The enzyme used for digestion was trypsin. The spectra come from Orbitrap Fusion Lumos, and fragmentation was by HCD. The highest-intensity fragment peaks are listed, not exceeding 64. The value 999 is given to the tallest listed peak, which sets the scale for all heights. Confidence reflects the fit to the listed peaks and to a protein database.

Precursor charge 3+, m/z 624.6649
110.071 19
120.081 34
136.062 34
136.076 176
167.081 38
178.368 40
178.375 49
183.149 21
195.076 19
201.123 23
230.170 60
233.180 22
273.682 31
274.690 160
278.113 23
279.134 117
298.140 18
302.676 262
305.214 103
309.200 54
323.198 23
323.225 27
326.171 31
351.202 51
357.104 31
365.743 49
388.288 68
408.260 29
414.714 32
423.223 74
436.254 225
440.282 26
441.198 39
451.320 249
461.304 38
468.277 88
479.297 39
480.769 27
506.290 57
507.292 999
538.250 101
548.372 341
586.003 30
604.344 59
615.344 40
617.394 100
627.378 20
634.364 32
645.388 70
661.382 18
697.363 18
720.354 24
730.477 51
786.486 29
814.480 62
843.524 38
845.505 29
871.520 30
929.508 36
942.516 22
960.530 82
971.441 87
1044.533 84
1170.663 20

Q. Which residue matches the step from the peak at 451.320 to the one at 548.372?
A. The residue matching the gap of 97.052 is proline (P), residue mass 97.053.

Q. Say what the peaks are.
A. y1 (451.320), y2 (548.372), y2++ (274.690), b1 (436.254), b2 (507.292), b3 (604.344), b5 (814.480), b6 (929.508), b7 (1044.533), y3-H3PO4 (617.394), y3-H2O (697.363), y3-H3PO4++ (309.200), y4-H3PO4 (730.477), y4-H3PO4++ (365.743), y5-H3PO4 (845.505), y6-H3PO4 (960.530), y6-H3PO4++ (480.769), y8-H3PO4 (1170.663), y9-H3PO4++ (634.364), a1 (408.260), a2 (479.297), a5 (786.486), internal-PID (326.171), internal-PPID (423.223), internal-PIDD (441.198), internal-PPIDD (538.250), whole tag (305.214)

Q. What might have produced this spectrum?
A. [TMTpro]-MAPPIDDLS[Phospho]PK[TMTpro] (99%)

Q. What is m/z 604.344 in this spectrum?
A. The ion at m/z 604.344 is b3, corresponding to the first 3 residues (MAP), charge 1+.

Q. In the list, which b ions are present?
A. b1, b2, b3, b5, b6 and b7.